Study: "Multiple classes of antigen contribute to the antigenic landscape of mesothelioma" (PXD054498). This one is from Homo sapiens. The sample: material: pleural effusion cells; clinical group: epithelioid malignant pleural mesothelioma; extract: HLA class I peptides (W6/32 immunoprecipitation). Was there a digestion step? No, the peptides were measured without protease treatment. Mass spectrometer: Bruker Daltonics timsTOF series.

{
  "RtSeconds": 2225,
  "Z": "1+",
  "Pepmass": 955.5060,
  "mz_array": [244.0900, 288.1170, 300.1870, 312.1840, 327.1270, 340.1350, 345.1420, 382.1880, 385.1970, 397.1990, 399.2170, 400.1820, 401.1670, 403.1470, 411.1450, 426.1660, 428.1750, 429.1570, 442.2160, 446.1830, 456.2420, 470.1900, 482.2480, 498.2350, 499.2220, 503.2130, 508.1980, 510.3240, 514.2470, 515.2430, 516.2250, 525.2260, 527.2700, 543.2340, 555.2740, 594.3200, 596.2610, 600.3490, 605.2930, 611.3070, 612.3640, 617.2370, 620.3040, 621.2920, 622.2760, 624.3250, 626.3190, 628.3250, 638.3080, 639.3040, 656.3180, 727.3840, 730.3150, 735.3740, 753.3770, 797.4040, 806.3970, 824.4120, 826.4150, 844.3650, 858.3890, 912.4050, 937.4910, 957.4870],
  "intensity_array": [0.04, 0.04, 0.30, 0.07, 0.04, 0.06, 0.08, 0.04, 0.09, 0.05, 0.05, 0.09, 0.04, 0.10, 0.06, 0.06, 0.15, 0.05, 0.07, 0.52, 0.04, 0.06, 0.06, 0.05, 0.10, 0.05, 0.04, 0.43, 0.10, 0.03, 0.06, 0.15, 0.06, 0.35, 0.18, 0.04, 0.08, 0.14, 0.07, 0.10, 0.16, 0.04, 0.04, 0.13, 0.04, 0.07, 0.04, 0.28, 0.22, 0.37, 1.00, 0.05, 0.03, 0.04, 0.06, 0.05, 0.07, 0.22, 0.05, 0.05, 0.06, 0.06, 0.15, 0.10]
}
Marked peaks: 300.19: y3, 510.32: y5, 345.14: b3, 446.18: b4, 543.23: b5, 656.32: b6, 753.38: b7, 824.41: b8, 428.18: b4-H2O, 429.16: b4-NH3, 525.23: b5-H2O, 638.31: b6-H2O, 639.30: b6-NH3, 735.37: b7-H2O, 806.40: b8-H2O, 515.24: a5, 628.33: a6, 937.49: p-H2O, 244.09: int. QD, 312.18: int. TPI
Peptide matches:
1. TQDTPIPAL - confident, 99%
Modified residues: none
Formula: C42H70N10O15
Matched intensity: 61%
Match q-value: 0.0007
Neutral mass: 954.499 Da